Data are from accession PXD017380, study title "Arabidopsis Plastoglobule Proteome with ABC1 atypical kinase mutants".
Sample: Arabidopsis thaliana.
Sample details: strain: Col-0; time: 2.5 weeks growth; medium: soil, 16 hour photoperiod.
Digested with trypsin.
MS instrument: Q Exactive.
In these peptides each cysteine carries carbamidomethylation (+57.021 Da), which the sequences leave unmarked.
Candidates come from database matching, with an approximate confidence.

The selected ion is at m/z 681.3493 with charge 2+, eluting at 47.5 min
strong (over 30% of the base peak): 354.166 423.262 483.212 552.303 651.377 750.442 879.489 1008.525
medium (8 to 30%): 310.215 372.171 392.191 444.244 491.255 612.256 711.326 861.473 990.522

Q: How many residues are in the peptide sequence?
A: Its length is 11 residues.

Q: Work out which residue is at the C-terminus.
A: Lysine, K.

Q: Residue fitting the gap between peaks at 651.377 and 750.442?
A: It works out to 99.065, which fits valine (V) (residue mass 99.068).

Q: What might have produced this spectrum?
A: (pyro)-QELEEVVEYLK
Match confidence: very strong, 99%

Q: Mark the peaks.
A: 354.166: b3 | 423.262: y3 | 483.212: b4 | 491.255: internal VVEY | 552.303: y4 | 612.256: b5 | 651.377: y5 | 711.326: b6 | 750.442: y6 | 861.473: y7-18 | 879.489: y7 | 990.522: y8-18 | 1008.525: y8

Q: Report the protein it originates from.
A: ATP-dependent zinc metalloprotease FTSH 11, chloroplastic/mitochondrial (FTSH11, Q9FGM0), residues 372 to 382; it is shared, with other genes numbering 2.